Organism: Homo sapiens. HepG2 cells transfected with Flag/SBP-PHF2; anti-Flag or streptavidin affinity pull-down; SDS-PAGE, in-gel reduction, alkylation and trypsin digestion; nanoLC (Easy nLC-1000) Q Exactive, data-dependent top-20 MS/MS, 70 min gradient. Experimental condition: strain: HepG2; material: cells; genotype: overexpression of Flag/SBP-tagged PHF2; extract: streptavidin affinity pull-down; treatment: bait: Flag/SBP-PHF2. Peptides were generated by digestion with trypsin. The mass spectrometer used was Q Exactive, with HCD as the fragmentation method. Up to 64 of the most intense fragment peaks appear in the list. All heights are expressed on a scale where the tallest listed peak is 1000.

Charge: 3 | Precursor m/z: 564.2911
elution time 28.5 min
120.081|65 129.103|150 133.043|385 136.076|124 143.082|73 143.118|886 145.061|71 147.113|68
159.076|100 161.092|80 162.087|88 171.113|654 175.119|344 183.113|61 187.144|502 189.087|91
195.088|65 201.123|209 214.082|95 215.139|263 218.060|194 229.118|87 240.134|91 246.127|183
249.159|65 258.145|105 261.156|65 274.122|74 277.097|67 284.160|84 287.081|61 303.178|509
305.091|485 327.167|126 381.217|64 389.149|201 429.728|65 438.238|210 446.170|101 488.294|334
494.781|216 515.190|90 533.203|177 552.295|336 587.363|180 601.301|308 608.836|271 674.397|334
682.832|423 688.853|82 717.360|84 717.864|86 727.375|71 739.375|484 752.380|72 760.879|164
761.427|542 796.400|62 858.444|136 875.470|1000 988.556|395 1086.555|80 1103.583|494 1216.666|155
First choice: VASGC[+57.0215]LDINSSVK[+57.0215]GAR
ID confidence: medium, 75%
Could also be: another sequence or form, very low, 25%
Observed mass: 1689.851 Da
Explained peaks:
imm C(cam) 133.043
a2 143.118
int(SG) 145.061
int(AS) 159.076
b2 171.113
y1 175.119
int(LD-28) 201.123
int(GC[+57.0215]) 218.060
int(LD) 229.118
b3-18 240.134
int(C[+57.0215]L-28) 246.127
b3 258.145
int(C[+57.0215]L) 274.122
int(SGC[+57.0215]-18) 287.081
y3 303.178
int(SGC[+57.0215]) 305.091
y7(2+) 381.217
int(C[+57.0215]LD) 389.149
y8-17(2+) 429.728
y8(2+) 438.238
int(GC[+57.0215]LD) 446.170
y4 488.294
y9(2+) 494.781
y10(2+) 552.295
y5 587.363
y11(2+) 608.836
y6 674.397
y12(2+) 688.853
y13(2+) 717.360
y13(2+) isotope 717.864
y14(2+) 760.879
y7 761.427
y15(2+) 796.400
y8-17 858.444
y8 875.470
y9 988.556
y10-17 1086.555
y10 1103.583
y11 1216.666